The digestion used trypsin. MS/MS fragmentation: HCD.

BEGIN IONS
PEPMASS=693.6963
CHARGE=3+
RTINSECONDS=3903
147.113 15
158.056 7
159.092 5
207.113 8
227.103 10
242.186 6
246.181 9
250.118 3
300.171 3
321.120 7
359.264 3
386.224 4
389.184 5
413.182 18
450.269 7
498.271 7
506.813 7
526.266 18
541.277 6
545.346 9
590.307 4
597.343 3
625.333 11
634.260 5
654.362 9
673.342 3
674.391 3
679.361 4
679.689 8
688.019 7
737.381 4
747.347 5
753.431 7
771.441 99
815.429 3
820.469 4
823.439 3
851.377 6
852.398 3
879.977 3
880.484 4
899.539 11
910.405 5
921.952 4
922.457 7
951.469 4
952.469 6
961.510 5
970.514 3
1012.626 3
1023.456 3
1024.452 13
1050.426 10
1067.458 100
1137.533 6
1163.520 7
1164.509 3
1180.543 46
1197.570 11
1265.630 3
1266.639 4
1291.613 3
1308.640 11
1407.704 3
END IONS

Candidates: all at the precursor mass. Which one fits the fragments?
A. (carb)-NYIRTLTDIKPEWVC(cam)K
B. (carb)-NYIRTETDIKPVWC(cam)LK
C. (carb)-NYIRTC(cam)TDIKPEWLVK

(carb)-NYIRTC(cam)TDIKPEWLVK, listed as C. Matched b and y ion counts: 7 for A, 8 for B and 21 for C.

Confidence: firm
Peak annotations:
147.113: y1
158.056: b1
159.092: imm(W)
227.103: int PE
242.186: int IK
246.181: y2
300.171: int WL
321.120: b2
359.264: y3
386.224: y6 2+
413.182: int PEW
450.269: y7 2+
506.813: y8 2+
526.266: int PEWL
541.277: int KPEW
545.346: y4
590.307: b4
625.333: int PEWLV
673.342: b5-H2O
674.391: y5
688.019: precursor-NH3 3+
753.431: y6-H2O
771.441: y6
823.439: y13 2+
851.377: b6
852.398: b13-NH3 2+
879.977: y14 2+
880.484: y14 2+ isotope
899.539: y7
961.510: y15 2+
1012.626: y8
1050.426: b8-NH3
1067.458: b8
1163.520: b9-NH3
1180.543: b9
1291.613: b10-NH3
1308.640: b10